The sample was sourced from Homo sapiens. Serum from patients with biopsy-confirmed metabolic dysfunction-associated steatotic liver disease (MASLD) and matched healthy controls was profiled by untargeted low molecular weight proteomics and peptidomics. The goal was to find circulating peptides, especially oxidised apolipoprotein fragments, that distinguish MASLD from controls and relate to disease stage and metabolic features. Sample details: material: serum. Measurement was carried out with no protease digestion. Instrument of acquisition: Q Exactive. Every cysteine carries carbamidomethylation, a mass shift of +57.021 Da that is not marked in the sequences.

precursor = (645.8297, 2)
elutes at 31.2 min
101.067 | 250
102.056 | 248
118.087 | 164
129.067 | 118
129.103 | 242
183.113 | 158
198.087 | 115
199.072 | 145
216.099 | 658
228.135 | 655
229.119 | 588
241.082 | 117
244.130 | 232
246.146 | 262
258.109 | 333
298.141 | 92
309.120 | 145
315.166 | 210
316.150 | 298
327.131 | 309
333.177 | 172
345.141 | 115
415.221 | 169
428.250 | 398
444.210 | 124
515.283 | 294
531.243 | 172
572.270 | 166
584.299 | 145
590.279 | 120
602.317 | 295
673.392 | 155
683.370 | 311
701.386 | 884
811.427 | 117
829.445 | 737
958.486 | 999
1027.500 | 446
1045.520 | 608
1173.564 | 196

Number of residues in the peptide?
Residues: 12.

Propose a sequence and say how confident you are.
KDALSSVQESQV
Confidence in the match: firm, 99%

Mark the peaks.
E immonium = 102.056, y1 = 118.087, internal-SQ-H2O = 198.087, internal-SQ = 216.099, y2-H2O = 228.135, y2-NH3 = 229.119, b2 = 244.130, y2 = 246.146, internal-QE = 258.109, b3-NH3 = 298.141, b3 = 315.166, y3-NH3 = 316.150, internal-QES-H2O = 327.131, y3 = 333.177, internal-QES = 345.141, b8++ = 415.221, b4 = 428.250, y4-H2O = 444.210, b5 = 515.283, y5-H2O = 572.270, b6-H2O = 584.299, y5 = 590.279, b6 = 602.317, a7 = 673.392, b7-H2O = 683.370, b7 = 701.386, b8-H2O = 811.427, b8 = 829.445, b9 = 958.486, b10-H2O = 1027.500, b10 = 1045.520

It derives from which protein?
Apolipoprotein C-III (APOC3, P02656), residues 44 to 55.

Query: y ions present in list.
y1, y2, y3 and y5.